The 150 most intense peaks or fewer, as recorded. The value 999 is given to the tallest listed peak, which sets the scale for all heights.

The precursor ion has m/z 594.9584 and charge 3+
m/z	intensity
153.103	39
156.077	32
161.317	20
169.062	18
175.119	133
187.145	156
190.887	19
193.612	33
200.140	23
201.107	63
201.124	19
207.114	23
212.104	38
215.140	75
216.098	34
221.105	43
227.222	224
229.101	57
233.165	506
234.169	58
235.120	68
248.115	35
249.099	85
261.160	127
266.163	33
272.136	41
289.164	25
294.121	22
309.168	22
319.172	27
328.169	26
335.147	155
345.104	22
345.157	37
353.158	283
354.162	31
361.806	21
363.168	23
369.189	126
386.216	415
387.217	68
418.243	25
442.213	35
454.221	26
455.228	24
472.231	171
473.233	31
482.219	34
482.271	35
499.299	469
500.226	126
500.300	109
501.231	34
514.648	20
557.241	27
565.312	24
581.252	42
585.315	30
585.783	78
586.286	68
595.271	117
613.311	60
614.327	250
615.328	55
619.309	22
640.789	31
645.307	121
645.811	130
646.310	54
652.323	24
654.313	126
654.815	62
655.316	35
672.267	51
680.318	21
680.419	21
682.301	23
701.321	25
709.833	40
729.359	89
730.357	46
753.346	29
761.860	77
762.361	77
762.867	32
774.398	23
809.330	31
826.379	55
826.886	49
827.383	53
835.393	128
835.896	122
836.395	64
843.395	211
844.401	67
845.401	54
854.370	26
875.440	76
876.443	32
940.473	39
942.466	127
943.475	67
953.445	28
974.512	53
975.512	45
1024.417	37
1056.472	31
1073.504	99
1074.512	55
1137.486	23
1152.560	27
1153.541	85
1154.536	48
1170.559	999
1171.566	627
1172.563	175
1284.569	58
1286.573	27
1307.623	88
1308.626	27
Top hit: IFSQHPMVNDDLPNR
Certainty: very high, 99%
Chemical formula: C77H119N23O24S; Calculated monoisotopic mass: 1781.8519 Da; Share of listed intensity explained: 78%; Cleavages seen: 13 of 14; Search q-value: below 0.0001; Source protein: Flavin-containing monooxygenase (si:dkey-239i20.2, Q5TZD3); Location: 278-292; Organism: Danio rerio; Residues whose order the peaks leave open: S3-Q4
Marked peaks:
175.12	y1
289.16	y2
386.22	y3
193.61	y3(2+)
499.30	y4
614.33	y5
729.36	y6
843.40	y7
942.47	y8
1073.50	y9
1170.56	y10
585.78	y10(2+)
1307.62	y11
654.31	y11(2+)
761.86	y13(2+)
835.39	y14(2+)
261.16	b2
613.31	b5
940.47	b8
1284.57	b11
272.14	y2-NH3
369.19	y3-NH3
482.27	y4-NH3
1056.47	y9-NH3
1153.54	y10-NH3
645.31	y11-H2O(2+)
709.83	y12-NH3(2+)
753.35	y13-NH3(2+)
233.17	a2
585.32	a5
201.11	internal PM-CO
212.10	internal PN
216.10	internal SQ
229.10	internal PM
235.12	internal HP
328.17	internal PMV
335.15	internal SQH-H2O
345.10	internal NDD
345.16	internal FSQ-H2O
353.16	internal SQH
363.17	internal FSQ
442.21	internal PMVN
500.23	internal FSQH
557.24	internal PMVND
672.27	internal PMVNDD
234.17	a2+i
354.16	internal SQH+i
387.22	y3+i
500.30	y4+i
501.23	internal FSQH+i
586.29	y10(2+)+i
615.33	y5+i
645.81	y11-H2O(2+)+i
646.31	y11-H2O(2+)+2i
654.82	y11(2+)+i
655.32	y11(2+)+2i
730.36	y6+i
762.36	y13(2+)+i
762.87	y13(2+)+2i
835.90	y14(2+)+i
836.40	y14(2+)+2i
844.40	y7+i
845.40	y7+2i
943.48	y8+i
1074.51	y9+i
1154.54	y10-NH3+i
1171.57	y10+i
1172.56	y10+2i
1308.63	y11+i

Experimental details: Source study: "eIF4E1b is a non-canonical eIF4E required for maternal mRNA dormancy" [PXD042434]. The sample is from Danio rerio. Digestion was done with trypsin. Fragment ions were generated by HCD.